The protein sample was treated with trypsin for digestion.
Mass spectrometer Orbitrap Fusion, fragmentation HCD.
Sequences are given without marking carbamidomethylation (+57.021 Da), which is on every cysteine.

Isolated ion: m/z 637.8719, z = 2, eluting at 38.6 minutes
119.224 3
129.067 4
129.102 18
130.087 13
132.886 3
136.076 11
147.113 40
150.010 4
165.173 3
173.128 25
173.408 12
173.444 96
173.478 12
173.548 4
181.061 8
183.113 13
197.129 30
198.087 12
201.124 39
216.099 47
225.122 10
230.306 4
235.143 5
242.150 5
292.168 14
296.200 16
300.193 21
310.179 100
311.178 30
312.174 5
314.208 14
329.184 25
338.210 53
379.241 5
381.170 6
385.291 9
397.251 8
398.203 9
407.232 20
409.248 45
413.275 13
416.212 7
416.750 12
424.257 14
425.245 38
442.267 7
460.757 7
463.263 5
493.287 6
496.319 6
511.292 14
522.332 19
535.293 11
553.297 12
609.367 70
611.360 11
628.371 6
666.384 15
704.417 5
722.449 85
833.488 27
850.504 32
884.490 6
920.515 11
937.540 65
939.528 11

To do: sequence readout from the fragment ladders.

The precursor ion at m/z 637.8719 carries charge 2+, so its neutral mass is 1273.729 Da.

Reading from the C-terminal end, the y series starts at water plus a proton (19.018):
y1 147.113: +128.095 = K
y2 310.179: +163.066 = Y
y3 409.248: +99.069 = V
y4 522.332: +113.084 = L/I
y5 609.367: +87.035 = S
y6 722.449: +113.082 = L/I
y7 850.504: +128.055 = Q
y8 937.540: +87.036 = S
Mass difference, last y ion to MH+: 337.20 = an open gap

The b series goes from the N-terminus, and its starting value is a proton (1.007):
b ion 225.122: +224.115 = an open gap
b ion 338.210: +113.088 = L/I
b ion 425.245: +87.035 = S
b ion 553.297: +128.052 = Q
b ion 666.384: +113.087 = L/I

Result: <gap 224.115>LSQLSLVYK, incomplete where a mass is shown. Mass does not tell L from I, so L stands for either.

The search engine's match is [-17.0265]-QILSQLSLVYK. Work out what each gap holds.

224.115 Da is [-17.0265]-QI, whose residues add up to 224.116.
The peptide's calculated mass is 1273.728 Da.

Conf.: 0.99
Explained peaks: 129.10 is y1-H2O, 130.09 is y1-NH3, 136.08 is Imm-Y, 147.11 is y1, 173.13 is LS-CO internal, 183.11 is LS-H2O internal, 197.13 is a2, 198.09 is SQ-H2O internal, 201.12 is LS internal, 216.10 is SQ internal, 225.12 is b2, 242.15 is QL internal, 292.17 is y2-H2O, 296.20 is ILS-H2O internal, 300.19 is SLV internal, 310.18 is y2, 314.21 is ILS internal, 329.18 is LSQ internal, 338.21 is b3, 407.23 is b4-H2O, 409.25 is y3, 413.28 is LSLV internal, 416.75 is y7-H2O++, 425.25 is b4, 442.27 is ILSQ internal, 460.76 is y8-NH3++, 522.33 is y4, 535.29 is b5-H2O, 553.30 is b5, 609.37 is y5, 666.38 is b6, 722.45 is y6, 833.49 is y7-NH3, 850.50 is y7, 920.52 is y8-NH3, 937.54 is y8